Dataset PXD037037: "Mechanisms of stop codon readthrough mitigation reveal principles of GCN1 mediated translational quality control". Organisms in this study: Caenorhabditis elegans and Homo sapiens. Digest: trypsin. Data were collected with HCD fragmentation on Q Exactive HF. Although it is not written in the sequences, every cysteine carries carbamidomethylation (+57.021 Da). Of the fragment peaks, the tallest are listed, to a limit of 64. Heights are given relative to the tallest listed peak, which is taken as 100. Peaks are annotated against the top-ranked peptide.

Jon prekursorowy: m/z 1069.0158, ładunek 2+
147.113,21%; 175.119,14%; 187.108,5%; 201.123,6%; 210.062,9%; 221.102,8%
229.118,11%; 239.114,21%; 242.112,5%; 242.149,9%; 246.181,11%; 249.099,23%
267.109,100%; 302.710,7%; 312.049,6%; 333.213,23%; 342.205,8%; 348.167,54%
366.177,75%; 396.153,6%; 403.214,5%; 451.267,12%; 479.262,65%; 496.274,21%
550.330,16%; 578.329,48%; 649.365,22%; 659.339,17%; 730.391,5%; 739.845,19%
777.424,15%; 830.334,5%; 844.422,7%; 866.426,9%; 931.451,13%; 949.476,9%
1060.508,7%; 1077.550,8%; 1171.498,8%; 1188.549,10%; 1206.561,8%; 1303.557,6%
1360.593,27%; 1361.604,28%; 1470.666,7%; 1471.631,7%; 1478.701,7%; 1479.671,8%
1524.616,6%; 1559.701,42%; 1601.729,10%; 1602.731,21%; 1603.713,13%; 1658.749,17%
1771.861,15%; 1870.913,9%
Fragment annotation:
147.113	y1
187.108	internal SV
201.123	internal EV-28
229.118	internal EV
239.114	a2
246.181	y2
249.099	b2-18
267.109	b2
333.213	y3
342.205	internal EVL
348.167	b3-18
366.177	b3
451.267	a4
479.262	b4
496.274	y4
550.330	a5
578.329	b5
649.365	b6
659.339	y5
739.845	b14^2
777.424	b7
844.422	y7
931.451	y8
949.476	b9
1060.508	y9
1077.550	b10
1188.549	y10
1206.561	b11
1360.593	y12
1361.604	y12+i
1470.666	y13-18
1471.631	y13-17
1478.701	b14
1559.701	y14
1658.749	y15
1771.861	y16
1870.913	y17
Suggested sequence: HEVLVAQGDQESNAYYSVK (0.99)
Formula: C93H141N25O33; Calculated monoisotopic mass: 2136.0124 Da; Cleavages seen: 15 of 18; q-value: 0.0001; Observed mass: 2136.017 Da; Order taken from the database: H1-E2, G8-D9, N13-A14